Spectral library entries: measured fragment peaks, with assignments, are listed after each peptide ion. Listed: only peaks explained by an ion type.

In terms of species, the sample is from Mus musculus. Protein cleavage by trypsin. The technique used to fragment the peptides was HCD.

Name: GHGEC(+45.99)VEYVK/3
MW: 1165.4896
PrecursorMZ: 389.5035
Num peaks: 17
84.0449 371 imm E-H2O
84.0813 232 imm K-NH3
102.0553 393 imm E
110.0716 130 imm H
129.1023 403 y1-H2O
130.0863 419 y1-NH3
136.0756 277 imm Y
147.1127 999 y1
195.0876 295 b2
246.1810 491 y2
381.1517 221 b4
409.2444 306 y3
502.1542 113 a5
520.2764 347 y4-H2O
530.1486 614 b5
538.2870 561 y4
629.2169 152 b6
Match confidence: high